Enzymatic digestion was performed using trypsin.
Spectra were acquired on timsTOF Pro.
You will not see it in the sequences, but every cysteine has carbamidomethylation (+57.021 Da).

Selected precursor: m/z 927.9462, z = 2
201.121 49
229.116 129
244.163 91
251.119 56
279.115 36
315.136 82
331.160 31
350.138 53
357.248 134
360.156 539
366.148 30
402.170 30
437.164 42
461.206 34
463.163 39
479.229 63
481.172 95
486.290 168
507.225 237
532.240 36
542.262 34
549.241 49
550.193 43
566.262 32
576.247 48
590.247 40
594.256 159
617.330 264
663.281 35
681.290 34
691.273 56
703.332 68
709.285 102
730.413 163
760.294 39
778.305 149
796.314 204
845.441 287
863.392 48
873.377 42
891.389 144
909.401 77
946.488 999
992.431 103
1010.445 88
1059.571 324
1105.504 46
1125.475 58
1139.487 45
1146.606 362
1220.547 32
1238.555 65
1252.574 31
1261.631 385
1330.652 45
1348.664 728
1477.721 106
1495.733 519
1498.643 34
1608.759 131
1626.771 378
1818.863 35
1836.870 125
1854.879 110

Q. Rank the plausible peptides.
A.
* DLMFSDSITDLMELPK: 0.99

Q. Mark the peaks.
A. a2+ at 201.12 | b2+ at 229.12 | y2+ at 244.16 | internal-MF-CO at 251.12 | internal-MF at 279.12 | y3+ at 357.25 | b3+ at 360.16 | internal-MFS at 366.15 | internal-FSDS at 437.16 | internal-TDLM at 461.21 | a4+ at 479.23 | internal-MFSD at 481.17 | y4+ at 486.29 | b4+ at 507.23 | a5+ at 566.26 | b5-H2O+ at 576.25 | b5+ at 594.26 | y5+ at 617.33 | a6+ at 681.29 | b6-H2O+ at 691.27 | b6+ at 709.29 | y6+ at 730.41 | b7-H2O+ at 778.31 | b7+ at 796.31 | y7+ at 845.44 | b8-H2O+ at 891.39 | b8+ at 909.40 | y8+ at 946.49 | b9-H2O+ at 992.43 | b9+ at 1010.45 | y9+ at 1059.57 | b10+ at 1125.48 | y10+ at 1146.61 | b11-H2O+ at 1220.55 | b11+ at 1238.56 | y11+ at 1261.63 | y12-H2O+ at 1330.65 | y12+ at 1348.66 | y13-H2O+ at 1477.72 | y13+ at 1495.73 | b13+ at 1498.64 | y14-H2O+ at 1608.76 | y14+ at 1626.77 | p+ at 1854.88

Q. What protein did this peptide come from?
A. Serotransferrin (tfa, A0A6P6R1R1, Carassius auratus), residues 290 to 305 (not unique: other genes encoding it, 10).

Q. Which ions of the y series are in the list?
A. y2, y3, y4, y5, y6, y7, y8, y9, y10, y11, y12, y13 and y14.

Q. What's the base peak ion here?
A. m/z 946.488 is assigned as y8+, that is, the last 8 residues (TDLMELPK), charge 1+.